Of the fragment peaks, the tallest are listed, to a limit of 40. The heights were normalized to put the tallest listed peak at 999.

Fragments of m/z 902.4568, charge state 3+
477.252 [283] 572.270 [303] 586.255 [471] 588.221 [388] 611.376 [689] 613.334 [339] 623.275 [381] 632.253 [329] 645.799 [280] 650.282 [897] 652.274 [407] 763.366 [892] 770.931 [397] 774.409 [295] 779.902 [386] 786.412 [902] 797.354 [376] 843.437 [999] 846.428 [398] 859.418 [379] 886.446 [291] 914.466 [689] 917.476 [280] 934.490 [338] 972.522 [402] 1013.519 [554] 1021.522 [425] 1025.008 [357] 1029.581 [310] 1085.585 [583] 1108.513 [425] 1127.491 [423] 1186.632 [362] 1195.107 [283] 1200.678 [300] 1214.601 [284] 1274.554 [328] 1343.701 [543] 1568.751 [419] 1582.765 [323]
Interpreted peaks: 786.412 [y7], 843.437 [y8], 914.466 [y9], 1013.519 [y10], 1343.701 [y14], 650.282 [b7], 763.366 [b8], 886.446 [y19-NH3^2]
Top candidate: SM(ox)ATSGVIPGGGFIASATAVAGPEVQTGR
Confidence: high
Mods: oxidation on M2
Elemental formula: C115H189N33O40S
Calculated monoisotopic mass: 2704.3490 Da
Intensity explained: 33%
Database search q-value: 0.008
Source protein: EGF-containing fibulin-like extracellular matrix protein 1 (Efemp1, O35568)
Residues the ladder does not order: S1-V7, P9-A15, S16-A19, P23-R29

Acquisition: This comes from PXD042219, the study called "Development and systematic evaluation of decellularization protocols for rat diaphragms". The sample originates from Rattus norvegicus. Enzyme used for proteolysis: trypsin. Measurements were performed with impact II as the instrument.